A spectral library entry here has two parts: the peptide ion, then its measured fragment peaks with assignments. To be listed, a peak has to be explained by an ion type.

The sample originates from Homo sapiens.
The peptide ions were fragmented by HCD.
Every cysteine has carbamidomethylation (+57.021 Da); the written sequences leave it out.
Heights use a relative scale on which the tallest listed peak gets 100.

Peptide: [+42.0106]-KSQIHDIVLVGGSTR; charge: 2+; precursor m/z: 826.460
175.119 16 y1
185.165 35 int. IV-CO
201.124 5 int. DI-CO
213.160 26 int. IV
229.118 6 int. DI
240.133 4 b2-H2O
258.144 17 b2
368.192 13 b3-H2O
386.203 48 b3
471.289 17 a4
477.242 54 y5
499.285 25 b4
576.311 27 y6
608.352 10 a5
636.345 19 b5
688.887 6 b13^2+
689.391 49 y7
697.886 10 y13^2+
741.406 22 y14^2+
751.372 23 b6
788.462 40 y8
817.453 37 parent-H2O^2+
846.441 5 b7-H2O
864.458 26 b7
901.547 31 y9
1016.572 66 y10
1076.609 17 b9
1153.633 100 y11
1175.682 22 b10
1266.722 20 y12
Posterior probability: 99%